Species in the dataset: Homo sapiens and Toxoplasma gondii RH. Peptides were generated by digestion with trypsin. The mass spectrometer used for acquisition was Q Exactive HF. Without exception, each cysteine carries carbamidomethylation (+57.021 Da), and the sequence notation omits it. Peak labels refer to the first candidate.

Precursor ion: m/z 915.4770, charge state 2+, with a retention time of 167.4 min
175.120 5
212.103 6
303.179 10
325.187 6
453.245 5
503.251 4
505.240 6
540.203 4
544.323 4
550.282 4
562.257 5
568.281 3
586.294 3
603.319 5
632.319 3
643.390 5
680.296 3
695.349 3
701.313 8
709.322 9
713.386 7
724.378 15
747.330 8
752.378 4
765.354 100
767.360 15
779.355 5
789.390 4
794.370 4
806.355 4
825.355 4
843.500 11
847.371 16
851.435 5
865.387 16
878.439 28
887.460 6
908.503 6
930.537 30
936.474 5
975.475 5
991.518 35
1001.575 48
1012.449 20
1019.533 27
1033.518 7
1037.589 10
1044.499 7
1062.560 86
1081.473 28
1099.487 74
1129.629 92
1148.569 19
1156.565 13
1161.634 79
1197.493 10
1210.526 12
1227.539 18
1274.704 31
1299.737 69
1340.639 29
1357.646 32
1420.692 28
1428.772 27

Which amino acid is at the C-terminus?
Arginine, symbol R.

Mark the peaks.
175.120 = y(1) | 544.323 = y(5) | 643.390 = y(6) | 701.313 = b(7) | 843.500 = y(8) | 878.439 = y(17)-NH3(2+) | 930.537 = y(9) | 1001.575 = y(10) | 1129.629 = y(11) | 1299.737 = y(13) | 1428.772 = y(14)

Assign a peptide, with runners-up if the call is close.
GEQSEGLQASSLVNALAR (prob. 0.99)

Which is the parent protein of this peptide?
Uncharacterized protein (TGVEG_229620, A0A125YZD5, Toxoplasma gondii), residues 806 to 823; number of other genes with the same peptide: 1.

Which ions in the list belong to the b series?
b7.

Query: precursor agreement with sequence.
By calculation the m/z is 915.4712, which means an error of +6.3 ppm.

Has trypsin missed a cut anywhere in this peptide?
Count: 0.